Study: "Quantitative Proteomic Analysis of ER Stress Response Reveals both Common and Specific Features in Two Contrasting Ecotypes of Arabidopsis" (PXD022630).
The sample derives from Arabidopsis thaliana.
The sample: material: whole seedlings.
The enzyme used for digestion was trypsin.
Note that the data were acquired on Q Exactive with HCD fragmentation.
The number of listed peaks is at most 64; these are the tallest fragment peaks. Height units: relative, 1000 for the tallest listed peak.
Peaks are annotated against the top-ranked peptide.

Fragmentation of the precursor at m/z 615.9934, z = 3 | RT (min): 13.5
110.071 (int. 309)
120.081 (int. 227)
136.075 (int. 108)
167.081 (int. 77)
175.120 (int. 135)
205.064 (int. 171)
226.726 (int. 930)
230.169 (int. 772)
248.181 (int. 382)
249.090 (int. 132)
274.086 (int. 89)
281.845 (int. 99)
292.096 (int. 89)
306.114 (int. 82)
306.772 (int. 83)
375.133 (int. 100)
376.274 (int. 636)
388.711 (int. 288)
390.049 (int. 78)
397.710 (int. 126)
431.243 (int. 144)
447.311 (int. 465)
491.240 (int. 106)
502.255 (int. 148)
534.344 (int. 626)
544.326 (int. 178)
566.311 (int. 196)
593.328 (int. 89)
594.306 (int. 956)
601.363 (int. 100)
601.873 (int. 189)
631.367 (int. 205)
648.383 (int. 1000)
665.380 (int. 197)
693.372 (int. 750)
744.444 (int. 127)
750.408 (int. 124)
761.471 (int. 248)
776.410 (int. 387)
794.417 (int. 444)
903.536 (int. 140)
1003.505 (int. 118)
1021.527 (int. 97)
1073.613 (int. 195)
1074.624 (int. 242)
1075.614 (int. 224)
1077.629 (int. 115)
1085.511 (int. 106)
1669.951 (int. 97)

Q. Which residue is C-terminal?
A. The residue is lysine (K).

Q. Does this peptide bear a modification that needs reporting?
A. Yes, this peptide carries a TMT 6/10/11-plex tag on the N-terminus, oxidation on M7 and a TMT 6/10/11-plex tag on K14.

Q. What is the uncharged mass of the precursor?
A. In daltons, 1844.958, from (m/z − 1.00728) × 3.

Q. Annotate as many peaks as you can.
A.
m/z 376.274: y1 +K[+229.1629]
m/z 447.311: y2 +A
m/z 534.344: y3 +S
m/z 648.383: y4 +N
m/z 761.471: y5 +I
m/z 431.243: b3 +[+229.1629]-GSG
m/z 594.306: b4 +Y
m/z 693.372: b5 +V
m/z 794.417: b6 +T
m/z 1085.511: b9 +M[+15.9949]GS
m/z 631.367: y4-NH3
m/z 744.444: y5-NH3
m/z 776.410: b6-H2O
m/z 566.311: a4
m/z 665.380: a5
m/z 205.064: int M[+15.9949]G
m/z 249.090: int TM[+15.9949]
m/z 274.086: int M[+15.9949]GS-H2O
m/z 292.096: int M[+15.9949]GS
m/z 306.114: int TM[+15.9949]G
m/z 136.075: Y immonium
m/z 230.169: cleaved tag

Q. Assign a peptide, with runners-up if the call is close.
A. [+229.1629]-GSGYVTM[+15.9949]GSINSAK[+229.1629] (prob. 99%)

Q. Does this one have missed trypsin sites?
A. Missed cleavages: none.

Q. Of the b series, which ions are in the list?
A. b3, b4, b5, b6 and b9.